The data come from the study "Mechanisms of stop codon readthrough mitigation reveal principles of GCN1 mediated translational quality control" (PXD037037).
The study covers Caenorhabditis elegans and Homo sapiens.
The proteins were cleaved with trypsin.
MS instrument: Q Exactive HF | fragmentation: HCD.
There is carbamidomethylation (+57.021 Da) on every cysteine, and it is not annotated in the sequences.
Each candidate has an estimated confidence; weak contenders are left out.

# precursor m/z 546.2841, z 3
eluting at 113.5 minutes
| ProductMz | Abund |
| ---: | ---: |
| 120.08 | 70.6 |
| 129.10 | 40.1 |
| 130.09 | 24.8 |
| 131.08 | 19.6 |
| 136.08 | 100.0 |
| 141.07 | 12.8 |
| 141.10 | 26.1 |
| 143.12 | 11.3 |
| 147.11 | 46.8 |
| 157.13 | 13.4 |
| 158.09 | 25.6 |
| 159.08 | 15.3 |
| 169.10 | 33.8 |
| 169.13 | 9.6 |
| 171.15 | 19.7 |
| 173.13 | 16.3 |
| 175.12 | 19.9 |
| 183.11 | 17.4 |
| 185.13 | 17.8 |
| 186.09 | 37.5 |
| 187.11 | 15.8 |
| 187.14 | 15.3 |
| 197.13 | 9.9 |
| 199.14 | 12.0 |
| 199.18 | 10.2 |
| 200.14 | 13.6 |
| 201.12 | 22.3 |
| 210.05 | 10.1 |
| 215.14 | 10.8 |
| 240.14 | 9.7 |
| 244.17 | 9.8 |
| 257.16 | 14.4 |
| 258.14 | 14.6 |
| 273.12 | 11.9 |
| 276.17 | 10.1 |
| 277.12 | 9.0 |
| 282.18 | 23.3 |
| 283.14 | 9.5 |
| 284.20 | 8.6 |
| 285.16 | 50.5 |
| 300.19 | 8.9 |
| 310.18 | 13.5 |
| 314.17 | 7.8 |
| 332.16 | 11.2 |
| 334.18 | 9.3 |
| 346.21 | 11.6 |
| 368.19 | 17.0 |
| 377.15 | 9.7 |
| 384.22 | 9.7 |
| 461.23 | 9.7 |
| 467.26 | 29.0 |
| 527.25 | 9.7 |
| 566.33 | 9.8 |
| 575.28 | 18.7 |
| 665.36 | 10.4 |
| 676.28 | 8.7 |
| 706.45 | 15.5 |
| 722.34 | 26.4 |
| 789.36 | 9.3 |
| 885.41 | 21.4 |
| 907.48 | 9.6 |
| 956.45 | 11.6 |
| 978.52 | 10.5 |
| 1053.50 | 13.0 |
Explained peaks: 136.08: Y immonium; 120.08: F immonium; 285.16: b3; 147.11: y1; 129.10: y1-H2O; 186.09: b2; 169.10: int. PA; 467.26: b5-H2O; 722.34: y6; 141.10: int. PA-CO; 158.09: a2; 130.09: y1-NH3; 282.18: int. VVT-H2O; 201.12: int. VT; 885.41: y7; 171.15: int. VV-CO; 575.28: y5; 183.11: int. VT-H2O; 173.13: int. VT-CO; 258.14: y2-NH3; 257.16: a3; 1053.50: y9; 199.14: int. VV; 346.21: y3; 956.45: y8; 332.16: int. PAY; 197.13: int. VP; 566.33: b6-H2O; 384.22: b4; 377.15: int. FND; 461.23: y4; 527.25: y9++; 169.13: int. VP-CO; 300.19: int. VVT
First choice: NAVVTVPAYFNDAQK [0.99]
Elemental formula: C74H113N19O23; Theoretical neutral mass: 1635.8257 Da; Mass error: +2.9 ppm; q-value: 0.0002; From protein: Endoplasmic reticulum chaperone BiP homolog (hsp-4, P20163); Protein positions: 169-183; Protein's organism: Caenorhabditis elegans; Order taken from the database: N1-A2, T5-V6, A13-Q14